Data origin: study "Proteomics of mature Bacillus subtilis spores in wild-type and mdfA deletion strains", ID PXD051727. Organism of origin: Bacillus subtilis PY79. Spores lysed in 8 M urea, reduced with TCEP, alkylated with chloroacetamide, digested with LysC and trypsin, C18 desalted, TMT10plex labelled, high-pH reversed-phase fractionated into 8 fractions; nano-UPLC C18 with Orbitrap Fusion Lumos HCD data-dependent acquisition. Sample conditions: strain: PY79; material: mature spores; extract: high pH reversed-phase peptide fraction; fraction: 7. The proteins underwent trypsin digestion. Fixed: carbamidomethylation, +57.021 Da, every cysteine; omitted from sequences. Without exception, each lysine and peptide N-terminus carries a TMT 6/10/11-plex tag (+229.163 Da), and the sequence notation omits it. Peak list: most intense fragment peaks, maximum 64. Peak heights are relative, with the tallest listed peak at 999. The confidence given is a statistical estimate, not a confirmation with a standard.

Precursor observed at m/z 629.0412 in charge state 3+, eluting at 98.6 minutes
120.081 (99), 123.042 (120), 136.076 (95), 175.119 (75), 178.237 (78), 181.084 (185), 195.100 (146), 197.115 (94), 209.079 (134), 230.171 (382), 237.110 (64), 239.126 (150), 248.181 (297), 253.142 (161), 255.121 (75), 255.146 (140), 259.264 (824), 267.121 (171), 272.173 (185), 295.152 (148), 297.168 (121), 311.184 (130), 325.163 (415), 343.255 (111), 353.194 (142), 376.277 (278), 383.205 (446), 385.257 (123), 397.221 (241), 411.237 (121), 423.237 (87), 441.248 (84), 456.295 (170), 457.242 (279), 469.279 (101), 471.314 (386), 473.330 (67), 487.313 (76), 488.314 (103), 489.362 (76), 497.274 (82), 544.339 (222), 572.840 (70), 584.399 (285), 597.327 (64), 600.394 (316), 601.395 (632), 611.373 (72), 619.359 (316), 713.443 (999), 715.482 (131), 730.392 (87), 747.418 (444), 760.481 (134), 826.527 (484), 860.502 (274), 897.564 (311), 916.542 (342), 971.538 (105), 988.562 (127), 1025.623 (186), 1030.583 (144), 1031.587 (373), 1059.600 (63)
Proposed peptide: LQIELAQLQYALPR
Probability: 0.99
PTMs: only the fixed ones; Formula: C84[13C]4H146N21[15N]O23; Calculated monoisotopic mass: 1884.1036 Da; Precursor error: -1.0 ppm; Bonds covered: 13 of 13; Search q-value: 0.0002; Source protein: GTPase HflX (hflX, P94478); Taxon: Bacillus subtilis; Observed mass: 1884.102 Da; Order not shown by the fragments: none
Fragment matches: 713.443: b4; 826.527: b5; 747.418: y6; 471.314: b2; 230.171: whole tag; 619.359: y5; 897.564: b6; 584.399: b3; 860.502: y7; 1025.623: b7; 272.173: y2; 456.295: y4; 255.146: y2-NH3; 988.562: y8; 385.257: y3; 343.255: b1; 971.538: y8-NH3; 136.076: immonium Y; 730.392: y6-NH3; 441.248: internal AQLQ; 175.119: y1; 1059.600: y9